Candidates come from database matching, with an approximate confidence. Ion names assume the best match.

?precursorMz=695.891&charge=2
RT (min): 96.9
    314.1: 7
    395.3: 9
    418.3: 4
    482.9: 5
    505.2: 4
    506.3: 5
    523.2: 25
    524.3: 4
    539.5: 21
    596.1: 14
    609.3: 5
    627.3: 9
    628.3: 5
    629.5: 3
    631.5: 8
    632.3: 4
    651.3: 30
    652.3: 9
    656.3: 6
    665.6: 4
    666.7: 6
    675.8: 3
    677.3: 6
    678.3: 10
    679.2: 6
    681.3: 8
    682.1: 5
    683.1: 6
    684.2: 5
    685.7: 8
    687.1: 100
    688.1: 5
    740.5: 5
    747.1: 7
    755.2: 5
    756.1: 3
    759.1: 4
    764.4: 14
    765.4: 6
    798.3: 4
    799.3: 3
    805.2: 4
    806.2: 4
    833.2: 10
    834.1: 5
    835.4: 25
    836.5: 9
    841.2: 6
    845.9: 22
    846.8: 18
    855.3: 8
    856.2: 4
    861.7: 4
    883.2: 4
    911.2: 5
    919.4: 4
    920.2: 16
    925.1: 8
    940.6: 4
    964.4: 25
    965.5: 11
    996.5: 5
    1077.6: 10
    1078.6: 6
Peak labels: 395.3 -> y3, 523.2 -> y4, 651.3 -> y5, 764.4 -> y6, 835.4 -> y7, 964.4 -> y8, 1077.6 -> y9, 539.5 -> y9 2+, 596.1 -> y10 2+, 314.1 -> b3, 627.3 -> b6, 740.5 -> b7, 996.5 -> b9, 505.2 -> y4-H2O, 609.3 -> b6-H2O, 687.1 -> p-H2O 2+, 524.3 -> y4 M+1, 652.3 -> y5 M+1, 765.4 -> y6 M+1, 836.5 -> y7 M+1, 965.5 -> y8 M+1, 1078.6 -> y9 M+1
Call: EAIIEAIKQGYR
Confidence: near certain
PTMs: none
Formula: C62H103N17O19
Matched intensity: 57%
Cleavages seen: 8 of 11
Observed mass: 1389.767 Da
Stretches of unproven order: E1-A2, G10-R12

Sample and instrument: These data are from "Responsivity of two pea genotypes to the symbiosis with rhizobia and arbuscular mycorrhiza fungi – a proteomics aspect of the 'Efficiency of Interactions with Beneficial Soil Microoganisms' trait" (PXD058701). Species of origin: Lathyrus oleraceus. Recorded for this sample: strain: k-8274 (cv. Vendevil, highly responsive); material: root; treatment: Rhizobium leguminosarum bv. viciae RCAM 1026 + arbuscular mycorrhizal fungi; time: 4 weeks growth; medium: non-sterile soil. Peptides were generated by digestion with trypsin. Instrument = LTQ Orbitrap; fragmentation = CID. The fragment scans are low resolution (about ±0.5 m/z).